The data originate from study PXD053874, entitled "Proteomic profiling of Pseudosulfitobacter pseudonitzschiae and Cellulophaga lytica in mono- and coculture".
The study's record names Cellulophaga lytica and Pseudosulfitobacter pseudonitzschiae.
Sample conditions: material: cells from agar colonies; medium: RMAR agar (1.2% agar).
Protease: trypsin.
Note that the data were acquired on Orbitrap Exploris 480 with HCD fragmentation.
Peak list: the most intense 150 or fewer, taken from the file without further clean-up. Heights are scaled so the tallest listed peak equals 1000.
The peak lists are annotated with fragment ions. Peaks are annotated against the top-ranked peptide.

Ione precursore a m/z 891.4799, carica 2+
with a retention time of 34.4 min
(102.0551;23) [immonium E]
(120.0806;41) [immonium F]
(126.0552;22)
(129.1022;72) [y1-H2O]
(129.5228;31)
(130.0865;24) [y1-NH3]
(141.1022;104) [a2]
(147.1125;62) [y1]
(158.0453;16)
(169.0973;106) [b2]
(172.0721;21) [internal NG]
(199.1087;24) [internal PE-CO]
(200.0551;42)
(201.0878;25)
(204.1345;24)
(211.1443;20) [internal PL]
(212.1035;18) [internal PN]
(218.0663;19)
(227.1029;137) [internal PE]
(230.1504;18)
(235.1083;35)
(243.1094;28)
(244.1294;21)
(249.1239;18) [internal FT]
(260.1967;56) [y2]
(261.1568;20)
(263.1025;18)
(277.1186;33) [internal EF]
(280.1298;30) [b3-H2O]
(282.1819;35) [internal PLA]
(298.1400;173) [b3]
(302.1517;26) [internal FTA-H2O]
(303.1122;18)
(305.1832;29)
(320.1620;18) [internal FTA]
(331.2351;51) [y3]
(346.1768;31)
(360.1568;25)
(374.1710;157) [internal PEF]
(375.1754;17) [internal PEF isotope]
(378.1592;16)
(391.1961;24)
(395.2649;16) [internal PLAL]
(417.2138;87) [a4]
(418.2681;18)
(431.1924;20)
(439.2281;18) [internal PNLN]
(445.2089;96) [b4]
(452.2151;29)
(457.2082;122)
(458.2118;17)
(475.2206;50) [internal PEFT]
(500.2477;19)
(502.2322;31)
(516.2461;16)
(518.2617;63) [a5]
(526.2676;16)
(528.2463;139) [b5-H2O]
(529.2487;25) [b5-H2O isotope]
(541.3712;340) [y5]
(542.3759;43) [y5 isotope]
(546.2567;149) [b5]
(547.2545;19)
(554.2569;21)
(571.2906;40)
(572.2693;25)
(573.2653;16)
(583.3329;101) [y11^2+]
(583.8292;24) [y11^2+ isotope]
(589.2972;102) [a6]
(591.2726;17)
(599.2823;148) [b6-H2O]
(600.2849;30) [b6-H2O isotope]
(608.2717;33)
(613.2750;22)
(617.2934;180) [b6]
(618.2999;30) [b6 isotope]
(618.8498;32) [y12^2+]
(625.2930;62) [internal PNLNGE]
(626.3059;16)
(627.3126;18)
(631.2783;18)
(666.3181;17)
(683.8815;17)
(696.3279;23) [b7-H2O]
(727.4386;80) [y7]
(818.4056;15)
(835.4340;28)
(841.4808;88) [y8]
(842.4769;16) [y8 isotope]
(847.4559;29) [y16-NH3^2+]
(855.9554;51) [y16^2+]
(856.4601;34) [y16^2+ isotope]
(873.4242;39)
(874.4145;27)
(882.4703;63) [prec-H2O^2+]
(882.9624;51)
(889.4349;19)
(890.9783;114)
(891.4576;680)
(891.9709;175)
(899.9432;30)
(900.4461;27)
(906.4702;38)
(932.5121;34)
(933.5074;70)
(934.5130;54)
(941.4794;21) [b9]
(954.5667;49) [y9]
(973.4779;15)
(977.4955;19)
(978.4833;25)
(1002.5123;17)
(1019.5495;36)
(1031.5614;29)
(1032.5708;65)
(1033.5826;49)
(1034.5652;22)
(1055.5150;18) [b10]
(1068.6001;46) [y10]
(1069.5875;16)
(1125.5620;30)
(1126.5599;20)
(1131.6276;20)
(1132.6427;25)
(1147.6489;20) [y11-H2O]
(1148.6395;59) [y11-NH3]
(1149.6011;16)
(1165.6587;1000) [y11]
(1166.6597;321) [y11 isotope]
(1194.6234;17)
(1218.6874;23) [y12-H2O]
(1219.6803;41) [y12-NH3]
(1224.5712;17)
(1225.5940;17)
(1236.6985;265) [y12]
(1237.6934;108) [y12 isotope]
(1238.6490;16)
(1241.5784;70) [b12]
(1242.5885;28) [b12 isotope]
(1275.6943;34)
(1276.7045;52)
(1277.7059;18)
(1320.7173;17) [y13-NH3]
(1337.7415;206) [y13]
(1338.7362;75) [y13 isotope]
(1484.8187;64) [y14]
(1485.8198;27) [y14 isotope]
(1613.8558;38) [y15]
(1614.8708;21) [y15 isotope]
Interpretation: APEFTAPNLNGEPLALK (near certain, 99%)
Molecular formula: C81H128N20O25
Monoisotopic mass: 1780.9359 Da
Precursor error: +5.2 ppm
Matched intensity: 66%
Cleavages seen: 14 of 16
Taxon: Cellulophaga lytica
Order not fixed by the main ion series: G11-E12, P13-L14